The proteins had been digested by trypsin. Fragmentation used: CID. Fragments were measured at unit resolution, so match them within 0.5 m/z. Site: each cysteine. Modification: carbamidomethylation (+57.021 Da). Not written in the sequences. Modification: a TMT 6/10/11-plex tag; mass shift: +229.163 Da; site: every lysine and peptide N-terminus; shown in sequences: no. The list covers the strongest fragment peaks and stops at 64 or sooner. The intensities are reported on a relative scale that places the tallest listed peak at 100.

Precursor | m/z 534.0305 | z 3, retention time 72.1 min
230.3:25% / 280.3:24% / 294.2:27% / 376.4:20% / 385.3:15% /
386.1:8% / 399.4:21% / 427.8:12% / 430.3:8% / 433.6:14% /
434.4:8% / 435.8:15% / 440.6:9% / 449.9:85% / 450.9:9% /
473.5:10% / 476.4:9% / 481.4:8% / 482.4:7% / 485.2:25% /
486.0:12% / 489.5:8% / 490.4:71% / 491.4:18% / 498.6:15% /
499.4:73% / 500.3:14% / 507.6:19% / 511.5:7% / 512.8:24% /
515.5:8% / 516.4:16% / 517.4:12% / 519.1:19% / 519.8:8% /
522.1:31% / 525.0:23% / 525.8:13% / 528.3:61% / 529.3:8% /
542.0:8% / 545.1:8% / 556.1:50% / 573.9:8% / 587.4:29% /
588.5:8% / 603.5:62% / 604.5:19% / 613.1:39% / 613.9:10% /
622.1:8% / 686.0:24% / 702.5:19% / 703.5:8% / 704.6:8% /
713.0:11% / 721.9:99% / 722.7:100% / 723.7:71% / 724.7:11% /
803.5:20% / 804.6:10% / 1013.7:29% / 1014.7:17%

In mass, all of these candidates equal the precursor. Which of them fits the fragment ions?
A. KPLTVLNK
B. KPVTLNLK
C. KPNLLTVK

A, which is KPLTVLNK. b and y ions that find a matching peak: 14 for A, 10 for B and 8 for C.

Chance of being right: 0.99
Peak annotations: {"376.4": "y1", "490.4": "y2", "603.5": "y3", "702.5": "y4", "803.5": "y5", "1013.7": "y7", "507.6": "y7++", "587.4": "b1", "294.2": "b1++", "399.4": "b3++", "449.9": "b4++", "499.4": "b5++", "556.1": "b6++", "613.1": "b7++", "528.3": "parent-H2O+++", "491.4": "y2 13C", "588.5": "b1 13C", "604.5": "y3 13C", "703.5": "y4 13C", "804.6": "y5 13C", "1014.7": "y7 13C"}